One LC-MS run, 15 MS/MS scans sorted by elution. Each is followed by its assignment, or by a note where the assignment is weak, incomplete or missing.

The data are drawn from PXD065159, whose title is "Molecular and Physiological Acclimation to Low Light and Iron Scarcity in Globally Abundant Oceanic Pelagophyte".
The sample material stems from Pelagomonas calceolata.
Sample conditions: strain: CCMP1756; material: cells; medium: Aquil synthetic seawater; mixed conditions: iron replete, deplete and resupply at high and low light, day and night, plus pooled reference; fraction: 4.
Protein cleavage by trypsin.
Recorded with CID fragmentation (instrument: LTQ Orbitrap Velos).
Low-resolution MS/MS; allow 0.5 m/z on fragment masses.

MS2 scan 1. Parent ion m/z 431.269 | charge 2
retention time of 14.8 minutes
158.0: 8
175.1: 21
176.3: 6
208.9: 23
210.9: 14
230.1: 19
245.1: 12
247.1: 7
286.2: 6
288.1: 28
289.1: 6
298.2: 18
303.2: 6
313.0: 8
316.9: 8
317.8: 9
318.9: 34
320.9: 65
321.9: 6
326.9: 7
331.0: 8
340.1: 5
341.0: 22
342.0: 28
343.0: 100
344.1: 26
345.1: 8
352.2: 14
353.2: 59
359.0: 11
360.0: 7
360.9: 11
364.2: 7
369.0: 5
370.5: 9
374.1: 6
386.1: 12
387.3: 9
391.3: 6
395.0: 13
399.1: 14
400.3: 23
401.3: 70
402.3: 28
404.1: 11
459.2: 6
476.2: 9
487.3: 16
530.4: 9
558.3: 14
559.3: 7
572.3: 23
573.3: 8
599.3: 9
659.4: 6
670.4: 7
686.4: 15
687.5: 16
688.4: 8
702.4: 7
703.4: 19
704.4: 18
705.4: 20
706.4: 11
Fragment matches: nothing assigned
Matches: no confident match
Neutral mass: 860.523 Da

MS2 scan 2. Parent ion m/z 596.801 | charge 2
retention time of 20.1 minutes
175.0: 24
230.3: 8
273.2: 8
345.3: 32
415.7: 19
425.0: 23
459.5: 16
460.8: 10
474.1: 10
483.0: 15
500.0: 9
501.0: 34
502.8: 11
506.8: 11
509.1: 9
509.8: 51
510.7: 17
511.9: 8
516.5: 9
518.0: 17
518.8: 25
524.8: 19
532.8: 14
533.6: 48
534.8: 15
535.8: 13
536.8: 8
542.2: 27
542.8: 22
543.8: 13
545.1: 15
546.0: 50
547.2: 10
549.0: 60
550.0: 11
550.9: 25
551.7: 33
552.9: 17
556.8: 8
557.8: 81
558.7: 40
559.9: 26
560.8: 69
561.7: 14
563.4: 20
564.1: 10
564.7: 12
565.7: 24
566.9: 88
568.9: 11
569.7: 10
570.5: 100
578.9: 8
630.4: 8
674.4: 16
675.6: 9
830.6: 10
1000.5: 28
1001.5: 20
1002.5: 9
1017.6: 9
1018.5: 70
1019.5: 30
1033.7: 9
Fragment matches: nothing assigned
Matches: none found
Neutral mass: 1191.587 Da

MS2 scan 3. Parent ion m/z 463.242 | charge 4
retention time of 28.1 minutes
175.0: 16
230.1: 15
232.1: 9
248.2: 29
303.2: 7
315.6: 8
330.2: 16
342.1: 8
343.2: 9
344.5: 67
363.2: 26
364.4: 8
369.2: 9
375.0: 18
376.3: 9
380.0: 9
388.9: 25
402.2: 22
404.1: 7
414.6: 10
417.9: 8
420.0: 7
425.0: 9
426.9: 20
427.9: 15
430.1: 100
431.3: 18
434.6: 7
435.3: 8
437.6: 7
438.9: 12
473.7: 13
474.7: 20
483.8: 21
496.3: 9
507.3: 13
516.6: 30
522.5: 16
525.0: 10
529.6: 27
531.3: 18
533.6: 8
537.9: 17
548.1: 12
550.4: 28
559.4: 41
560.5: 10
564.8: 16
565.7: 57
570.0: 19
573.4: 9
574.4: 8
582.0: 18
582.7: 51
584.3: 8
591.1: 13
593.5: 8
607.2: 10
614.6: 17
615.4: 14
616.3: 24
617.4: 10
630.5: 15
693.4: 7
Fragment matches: [(430.1, "y7++"), (344.5, "y5++"), (582.7, "b9++"), (559.4, "b13+++"), (516.6, "b12+++"), (402.2, "y3+"), (531.3, "y4+"), (537.9, "y9++"), (175.0, "y1+"), (473.7, "y8++"), (525.0, "b8++"), (496.3, "b7++"), (303.2, "y2+")]
Matches:
* (tmt)-RFGGEQSGDREVQR, 95%
Mods: a TMT 6/10/11-plex tag on the N-terminus; Neutral mass: 1848.939 Da; Stretches of unproven order: R1-E5

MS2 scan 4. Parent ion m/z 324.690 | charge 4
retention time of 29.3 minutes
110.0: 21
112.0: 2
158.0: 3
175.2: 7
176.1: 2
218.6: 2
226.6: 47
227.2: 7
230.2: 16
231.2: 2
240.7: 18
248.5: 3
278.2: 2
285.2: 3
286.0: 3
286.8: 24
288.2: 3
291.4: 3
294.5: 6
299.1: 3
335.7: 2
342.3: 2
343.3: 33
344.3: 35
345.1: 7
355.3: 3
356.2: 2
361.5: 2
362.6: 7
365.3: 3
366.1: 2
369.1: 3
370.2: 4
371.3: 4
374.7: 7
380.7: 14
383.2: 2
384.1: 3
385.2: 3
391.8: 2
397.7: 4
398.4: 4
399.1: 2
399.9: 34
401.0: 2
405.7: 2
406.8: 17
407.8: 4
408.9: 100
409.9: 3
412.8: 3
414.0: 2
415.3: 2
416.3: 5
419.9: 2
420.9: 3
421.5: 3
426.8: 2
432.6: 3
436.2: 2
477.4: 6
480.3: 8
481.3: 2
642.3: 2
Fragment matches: [(408.9, "y6++"), (344.3, "y5++"), (399.9, "y6-H2O++"), (343.3, "b1+"), (286.8, "y4++"), (110.0, "imm(H)"), (240.7, "b2++"), (230.2, "y5+++"), (480.3, "b2+"), (175.2, "y1+"), (416.3, "y3+"), (481.3, "b2+ isotope")]
Matches:
* (tmt)-LHEDRLQR, 95%
Mods: a TMT 6/10/11-plex tag on the N-terminus; Species: Pelagomonas calceolata; Neutral mass: 1294.731 Da; Stretches of unproven order: L6-Q7

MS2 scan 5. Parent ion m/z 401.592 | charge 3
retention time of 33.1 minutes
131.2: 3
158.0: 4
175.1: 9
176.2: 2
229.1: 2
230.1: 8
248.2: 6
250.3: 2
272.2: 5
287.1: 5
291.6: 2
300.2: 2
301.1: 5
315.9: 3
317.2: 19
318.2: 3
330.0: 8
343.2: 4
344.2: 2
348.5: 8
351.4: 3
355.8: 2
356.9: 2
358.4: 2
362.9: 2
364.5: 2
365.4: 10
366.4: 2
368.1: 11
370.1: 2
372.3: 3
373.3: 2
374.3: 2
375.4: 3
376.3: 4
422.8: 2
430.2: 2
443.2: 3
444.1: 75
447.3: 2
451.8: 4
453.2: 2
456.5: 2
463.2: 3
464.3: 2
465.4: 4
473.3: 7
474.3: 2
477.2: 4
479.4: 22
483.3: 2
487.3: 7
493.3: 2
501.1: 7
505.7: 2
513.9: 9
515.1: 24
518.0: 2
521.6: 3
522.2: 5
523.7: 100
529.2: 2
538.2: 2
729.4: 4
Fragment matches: [(515.1, "b6++"), (479.4, "b5++"), (365.4, "b3++"), (175.1, "y1+"), (301.1, "b1+"), (729.4, "b3+"), (451.8, "y6++"), (343.2, "y3-H2O+"), (372.3, "b2+")]
Matches:
* (tmt)-AAK(tmt)LDAR, 40%
* (tmt)-AK(tmt)LDAAR, 20%
* none of these, 40%
Neutral mass: 1201.754 Da

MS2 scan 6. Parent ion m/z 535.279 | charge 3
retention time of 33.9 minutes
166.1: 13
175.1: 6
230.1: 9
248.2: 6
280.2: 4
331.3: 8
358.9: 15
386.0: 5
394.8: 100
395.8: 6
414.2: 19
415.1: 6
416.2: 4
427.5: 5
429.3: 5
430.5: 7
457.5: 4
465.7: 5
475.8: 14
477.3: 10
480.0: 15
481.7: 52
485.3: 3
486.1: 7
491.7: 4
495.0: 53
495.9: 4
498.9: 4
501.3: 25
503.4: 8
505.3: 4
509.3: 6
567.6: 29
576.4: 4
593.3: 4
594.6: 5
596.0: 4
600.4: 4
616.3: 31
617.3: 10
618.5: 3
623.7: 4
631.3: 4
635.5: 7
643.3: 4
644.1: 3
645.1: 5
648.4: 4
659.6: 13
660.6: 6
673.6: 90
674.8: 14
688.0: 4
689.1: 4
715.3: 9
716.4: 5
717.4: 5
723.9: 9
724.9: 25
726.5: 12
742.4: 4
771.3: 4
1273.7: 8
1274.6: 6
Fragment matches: [(495.0, "y8++"), (616.3, "b4+"), (501.3, "b3+"), (414.2, "b6-H2O++"), (166.1, "y2++"), (617.3, "b4+ isotope"), (715.3, "b11++"), (1273.7, "b10+"), (1274.6, "b10+ isotope"), (175.1, "y1+"), (717.4, "b5+"), (429.3, "y3-NH3+"), (742.4, "y6-NH3+")]
Matches:
* (tmt)-EAADTQAELDRR, 95%
Mods: a TMT 6/10/11-plex tag on the N-terminus; Species: Pelagomonas calceolata; Neutral mass: 1602.815 Da; Stretches of unproven order: E1-A3, Q6-D10

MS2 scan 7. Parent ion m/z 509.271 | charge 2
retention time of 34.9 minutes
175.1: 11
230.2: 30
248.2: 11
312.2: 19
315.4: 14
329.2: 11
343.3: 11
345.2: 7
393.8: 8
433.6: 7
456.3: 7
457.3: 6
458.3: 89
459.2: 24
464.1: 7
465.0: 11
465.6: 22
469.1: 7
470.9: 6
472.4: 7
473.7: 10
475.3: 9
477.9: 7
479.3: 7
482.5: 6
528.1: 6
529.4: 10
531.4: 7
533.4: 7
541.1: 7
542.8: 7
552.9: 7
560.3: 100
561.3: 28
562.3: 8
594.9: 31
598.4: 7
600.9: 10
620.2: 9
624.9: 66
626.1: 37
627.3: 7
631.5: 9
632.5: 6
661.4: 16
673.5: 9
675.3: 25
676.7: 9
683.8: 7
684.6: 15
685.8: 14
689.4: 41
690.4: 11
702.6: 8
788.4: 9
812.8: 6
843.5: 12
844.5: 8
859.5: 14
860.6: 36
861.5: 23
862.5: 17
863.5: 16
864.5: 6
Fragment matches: [(560.3, "y5+"), (458.3, "b2+"), (689.4, "b4+"), (561.3, "y5+ isotope"), (675.3, "y6+"), (459.2, "b2+ isotope"), (312.2, "y3-NH3+"), (661.4, "a4+"), (315.4, "a1+"), (843.5, "b6+"), (343.3, "b1+"), (690.4, "b4+ isotope"), (175.1, "y1+"), (329.2, "y3+"), (529.4, "b3+"), (844.5, "b6+ isotope")]
Matches:
* (tmt)-IDAC(cam)PGR, 50%
* none of these, 50%
Neutral mass: 1016.527 Da

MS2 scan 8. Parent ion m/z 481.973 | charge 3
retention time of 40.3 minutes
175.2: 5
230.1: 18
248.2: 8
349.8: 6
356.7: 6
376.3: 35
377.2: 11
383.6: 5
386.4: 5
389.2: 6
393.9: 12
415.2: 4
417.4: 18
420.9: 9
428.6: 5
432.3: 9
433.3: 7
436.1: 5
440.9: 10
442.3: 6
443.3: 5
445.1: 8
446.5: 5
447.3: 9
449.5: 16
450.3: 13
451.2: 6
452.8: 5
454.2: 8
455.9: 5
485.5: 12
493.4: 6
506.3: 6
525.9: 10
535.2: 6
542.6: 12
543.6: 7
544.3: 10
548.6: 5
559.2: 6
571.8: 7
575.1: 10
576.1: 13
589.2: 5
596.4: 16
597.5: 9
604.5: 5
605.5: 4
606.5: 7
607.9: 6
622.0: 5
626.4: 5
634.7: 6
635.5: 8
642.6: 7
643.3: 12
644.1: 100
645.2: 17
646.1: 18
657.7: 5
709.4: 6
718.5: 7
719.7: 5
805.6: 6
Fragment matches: nothing assigned
Matches: no confident match
Neutral mass: 1442.897 Da

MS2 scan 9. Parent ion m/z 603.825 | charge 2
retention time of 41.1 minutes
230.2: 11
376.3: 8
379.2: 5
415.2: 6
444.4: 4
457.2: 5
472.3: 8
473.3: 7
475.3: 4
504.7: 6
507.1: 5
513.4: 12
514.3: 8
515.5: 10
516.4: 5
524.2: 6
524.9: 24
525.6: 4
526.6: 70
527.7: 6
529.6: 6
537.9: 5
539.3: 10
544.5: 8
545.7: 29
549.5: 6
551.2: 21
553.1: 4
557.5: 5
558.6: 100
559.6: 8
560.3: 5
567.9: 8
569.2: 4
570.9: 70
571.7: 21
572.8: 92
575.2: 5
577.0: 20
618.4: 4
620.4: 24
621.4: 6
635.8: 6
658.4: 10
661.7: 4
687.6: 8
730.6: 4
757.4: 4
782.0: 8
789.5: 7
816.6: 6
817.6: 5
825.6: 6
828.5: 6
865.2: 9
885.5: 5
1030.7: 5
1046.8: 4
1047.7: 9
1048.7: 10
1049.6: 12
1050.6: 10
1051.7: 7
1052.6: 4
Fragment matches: [(620.4, "y6+"), (658.4, "b5+"), (472.3, "b3+"), (828.5, "b7+"), (621.4, "y6+ isotope"), (885.5, "b8+"), (379.2, "y3+"), (757.4, "b6+"), (569.2, "b4-H2O+"), (444.4, "a3+")]
Matches:
* (tmt)-GGQDAVAGFR, 80%
* none of these, 20%
Neutral mass: 1205.635 Da

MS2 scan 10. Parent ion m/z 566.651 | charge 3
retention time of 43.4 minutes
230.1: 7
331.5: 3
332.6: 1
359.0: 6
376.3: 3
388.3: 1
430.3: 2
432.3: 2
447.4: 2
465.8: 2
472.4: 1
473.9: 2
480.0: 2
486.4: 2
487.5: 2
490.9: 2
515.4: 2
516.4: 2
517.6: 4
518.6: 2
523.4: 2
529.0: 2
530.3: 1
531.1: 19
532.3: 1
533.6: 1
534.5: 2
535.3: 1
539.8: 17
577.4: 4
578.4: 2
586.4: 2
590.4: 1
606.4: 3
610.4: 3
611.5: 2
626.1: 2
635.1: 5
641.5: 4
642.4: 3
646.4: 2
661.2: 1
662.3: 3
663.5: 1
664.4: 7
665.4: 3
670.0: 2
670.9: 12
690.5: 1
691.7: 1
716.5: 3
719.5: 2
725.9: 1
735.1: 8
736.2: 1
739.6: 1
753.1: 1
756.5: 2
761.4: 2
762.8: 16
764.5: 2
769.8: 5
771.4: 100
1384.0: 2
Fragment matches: [(762.8, "b10++"), (670.9, "y10++"), (664.4, "b4+"), (635.1, "y9++"), (577.4, "b3+"), (665.4, "b4+ isotope"), (430.3, "b2+"), (626.1, "y9-H2O++"), (447.4, "y10+++"), (578.4, "b3+ isotope")]
Matches:
* (tmt)-EAFSPNSGFK(tmt)R, 95%
Mods: a TMT 6/10/11-plex tag on the N-terminus and a TMT 6/10/11-plex tag on K10; Species: Pelagomonas calceolata; Neutral mass: 1696.931 Da; Stretches of unproven order: P5-K10

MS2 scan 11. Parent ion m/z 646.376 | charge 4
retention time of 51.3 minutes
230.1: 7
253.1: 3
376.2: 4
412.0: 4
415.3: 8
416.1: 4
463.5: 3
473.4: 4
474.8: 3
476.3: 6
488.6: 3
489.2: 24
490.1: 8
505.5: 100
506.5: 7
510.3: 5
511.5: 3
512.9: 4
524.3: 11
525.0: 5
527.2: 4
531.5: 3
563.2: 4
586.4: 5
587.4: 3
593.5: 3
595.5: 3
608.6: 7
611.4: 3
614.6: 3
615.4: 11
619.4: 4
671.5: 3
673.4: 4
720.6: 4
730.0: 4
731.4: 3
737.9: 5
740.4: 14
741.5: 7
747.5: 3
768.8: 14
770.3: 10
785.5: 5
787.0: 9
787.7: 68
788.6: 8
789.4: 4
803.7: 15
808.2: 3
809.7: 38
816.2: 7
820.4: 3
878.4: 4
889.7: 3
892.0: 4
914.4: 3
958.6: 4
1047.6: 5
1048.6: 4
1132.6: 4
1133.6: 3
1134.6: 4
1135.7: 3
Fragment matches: [(505.5, "y10++"), (787.7, "b11++"), (489.2, "b4++"), (803.7, "b20+++ or y17++"), (768.8, "y16++"), (740.4, "y8+"), (524.3, "b5++"), (615.4, "b13+++"), (415.3, "b3++"), (741.5, "y8+ isotope"), (586.4, "y6+"), (1047.6, "b5+"), (730.0, "b10++"), (958.6, "b4-H2O+"), (1048.6, "b5+ isotope")]
Matches:
* (tmt)-K(tmt)LEFAPAGGEDLRPGGGVVVR, 95%
Mods: a TMT 6/10/11-plex tag on the N-terminus and a TMT 6/10/11-plex tag on K1; Species: Pelagomonas calceolata; Neutral mass: 2581.475 Da; Stretches of unproven order: K1-E3, P6-E10, L12-R13, P14-G15, G16-R21

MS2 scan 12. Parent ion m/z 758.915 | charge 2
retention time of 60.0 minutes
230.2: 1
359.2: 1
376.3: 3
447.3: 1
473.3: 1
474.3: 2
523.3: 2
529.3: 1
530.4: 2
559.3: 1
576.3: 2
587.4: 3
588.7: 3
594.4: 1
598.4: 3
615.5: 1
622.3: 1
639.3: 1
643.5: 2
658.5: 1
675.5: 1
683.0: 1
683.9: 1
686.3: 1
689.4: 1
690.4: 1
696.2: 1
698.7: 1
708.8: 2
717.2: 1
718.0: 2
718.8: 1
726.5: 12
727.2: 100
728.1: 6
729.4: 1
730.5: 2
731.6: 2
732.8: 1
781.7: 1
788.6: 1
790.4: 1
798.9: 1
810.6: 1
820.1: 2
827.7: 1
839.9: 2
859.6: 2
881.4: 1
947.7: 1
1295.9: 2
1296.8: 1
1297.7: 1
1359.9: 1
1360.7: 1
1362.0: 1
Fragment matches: [(727.2, "y4+"), (728.1, "y4+ isotope"), (376.3, "y1+")]
Matches:
* (tmt)-EGGGLM(ox)GFFK(tmt), 60%
* none of these, 40%
Neutral mass: 1515.815 Da

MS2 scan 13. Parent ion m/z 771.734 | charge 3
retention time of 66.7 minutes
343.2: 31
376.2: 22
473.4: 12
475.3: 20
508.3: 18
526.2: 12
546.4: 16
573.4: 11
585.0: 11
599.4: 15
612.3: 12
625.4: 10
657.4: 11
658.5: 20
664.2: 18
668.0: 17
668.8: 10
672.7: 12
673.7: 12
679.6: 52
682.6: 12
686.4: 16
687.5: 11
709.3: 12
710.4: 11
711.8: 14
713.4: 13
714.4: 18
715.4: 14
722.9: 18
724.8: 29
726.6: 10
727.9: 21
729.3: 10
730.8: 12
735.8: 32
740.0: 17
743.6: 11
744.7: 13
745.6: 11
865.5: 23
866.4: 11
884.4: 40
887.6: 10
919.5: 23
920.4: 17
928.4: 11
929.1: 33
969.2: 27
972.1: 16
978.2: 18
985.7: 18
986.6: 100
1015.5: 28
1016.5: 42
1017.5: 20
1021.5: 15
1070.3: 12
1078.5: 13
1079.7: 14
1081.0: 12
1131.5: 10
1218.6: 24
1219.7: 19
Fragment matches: [(343.2, "y3+"), (714.4, "y13++"), (978.2, "y18++"), (686.4, "b4+"), (1021.5, "b17++"), (1070.3, "b18++"), (573.4, "b3+ or y5+"), (729.3, "y6+")]
Matches:
* (tmt)-ETLLAEIEAAANERDDAPR, 80%
* none of these, 20%
Neutral mass: 2312.180 Da

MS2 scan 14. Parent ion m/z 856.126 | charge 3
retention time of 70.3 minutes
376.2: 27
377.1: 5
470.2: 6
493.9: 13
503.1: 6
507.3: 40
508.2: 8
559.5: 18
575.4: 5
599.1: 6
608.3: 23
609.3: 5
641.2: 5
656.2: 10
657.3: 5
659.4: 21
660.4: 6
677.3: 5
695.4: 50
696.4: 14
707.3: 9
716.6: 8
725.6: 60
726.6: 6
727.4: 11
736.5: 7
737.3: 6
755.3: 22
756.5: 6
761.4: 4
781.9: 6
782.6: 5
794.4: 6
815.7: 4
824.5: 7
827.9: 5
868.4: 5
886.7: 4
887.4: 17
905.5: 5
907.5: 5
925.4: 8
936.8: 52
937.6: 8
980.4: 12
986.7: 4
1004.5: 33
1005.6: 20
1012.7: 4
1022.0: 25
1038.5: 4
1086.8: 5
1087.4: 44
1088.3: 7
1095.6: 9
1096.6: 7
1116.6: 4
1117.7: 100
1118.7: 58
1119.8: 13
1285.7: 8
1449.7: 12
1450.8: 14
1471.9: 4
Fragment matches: [(1117.7, "b9+"), (725.6, "y11++"), (1118.7, "b9+ isotope"), (936.8, "b16++"), (695.4, "y4+"), (507.3, "y2+"), (1004.5, "b8+"), (376.2, "y1+"), (1022.0, "b18-H2O++ or b18-NH3++"), (608.3, "y3+"), (1005.6, "b8+ isotope"), (559.5, "b9++"), (887.4, "b7-H2O+ or b15++"), (696.4, "y4+ isotope"), (980.4, "y7+"), (1449.7, "y11+"), (727.4, "b12-H2O++"), (1095.6, "y8+ or y19++"), (508.2, "y2+ isotope"), (1285.7, "b11+"), (736.5, "b12++"), (781.9, "y12++"), (575.4, "b3+"), (641.2, "y9++"), (905.5, "b7+"), (609.3, "y3+ isotope"), (1471.9, "b12+"), (761.4, "b5+")]
Matches:
* (tmt)-FVVGEGSVIPAWDEGVSTMK(tmt), 99%
Mods: a TMT 6/10/11-plex tag on the N-terminus and a TMT 6/10/11-plex tag on K20; Species: Pelagomonas calceolata; Neutral mass: 2565.356 Da; Stretches of unproven order: F1-V3, G4-E5, G6-S7, P10-A11, E14-V16

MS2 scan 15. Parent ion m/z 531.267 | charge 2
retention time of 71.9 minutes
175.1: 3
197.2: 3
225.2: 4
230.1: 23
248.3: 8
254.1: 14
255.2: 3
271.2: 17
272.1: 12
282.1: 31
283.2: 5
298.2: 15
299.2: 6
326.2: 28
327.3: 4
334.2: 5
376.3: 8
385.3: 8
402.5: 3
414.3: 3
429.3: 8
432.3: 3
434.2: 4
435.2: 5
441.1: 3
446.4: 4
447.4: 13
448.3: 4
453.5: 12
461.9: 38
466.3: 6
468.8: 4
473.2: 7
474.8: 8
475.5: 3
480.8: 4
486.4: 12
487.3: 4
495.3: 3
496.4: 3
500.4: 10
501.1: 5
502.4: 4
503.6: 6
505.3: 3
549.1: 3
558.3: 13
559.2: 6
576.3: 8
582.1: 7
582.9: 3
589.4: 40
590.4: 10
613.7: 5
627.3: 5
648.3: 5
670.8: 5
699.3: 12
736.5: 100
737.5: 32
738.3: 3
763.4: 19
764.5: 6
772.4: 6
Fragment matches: [(558.3, "y4+ or b6-NH3+"), (447.4, "b4+"), (486.4, "b5-H2O+"), (376.3, "b3+"), (429.3, "b4-H2O+"), (487.3, "b5-H2O+ isotope"), (448.3, "b4+ isotope")]
Matches:
* (ac)-M(ox)ADAGARRR, 30%
* none of these, 70%
Neutral mass: 1060.519 Da